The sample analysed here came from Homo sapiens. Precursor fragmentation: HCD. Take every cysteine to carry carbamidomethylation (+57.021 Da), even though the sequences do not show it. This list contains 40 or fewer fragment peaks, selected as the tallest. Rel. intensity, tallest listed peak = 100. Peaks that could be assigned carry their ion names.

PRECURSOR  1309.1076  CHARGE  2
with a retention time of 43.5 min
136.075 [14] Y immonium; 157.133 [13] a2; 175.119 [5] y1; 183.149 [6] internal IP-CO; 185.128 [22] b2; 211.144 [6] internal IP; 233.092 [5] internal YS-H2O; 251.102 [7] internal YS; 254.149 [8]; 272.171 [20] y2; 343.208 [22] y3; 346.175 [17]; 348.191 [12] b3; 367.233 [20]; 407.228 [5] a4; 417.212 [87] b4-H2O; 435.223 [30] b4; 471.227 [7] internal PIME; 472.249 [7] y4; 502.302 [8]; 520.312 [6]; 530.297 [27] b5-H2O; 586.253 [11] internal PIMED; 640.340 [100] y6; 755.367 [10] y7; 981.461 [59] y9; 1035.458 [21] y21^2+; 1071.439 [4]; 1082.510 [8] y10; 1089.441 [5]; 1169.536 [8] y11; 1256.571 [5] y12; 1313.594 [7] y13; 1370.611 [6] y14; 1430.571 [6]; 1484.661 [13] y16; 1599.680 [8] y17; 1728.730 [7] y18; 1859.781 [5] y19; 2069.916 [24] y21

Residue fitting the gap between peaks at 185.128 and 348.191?
The distance between the peaks is 163.063, which fits the residue mass of tyrosine (Y), 163.063.

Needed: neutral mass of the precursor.
The neutral mass is 2616.201 Da, from (m/z − 1.00728) × 2.

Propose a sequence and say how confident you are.
  AIYSIPIMEDGGGGSSTPEDPAEAPR (prob. 99%)

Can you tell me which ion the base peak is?
Ion: y6. m/z: 640.340. Corresponds to the last 6 residues (PAEAPR), charge 1+.

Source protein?
Brevican core protein (BCAN, Q96GW7), residues 404 to 429.

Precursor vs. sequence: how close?
Error in ppm: -0.3 (calculated m/z 1309.1080).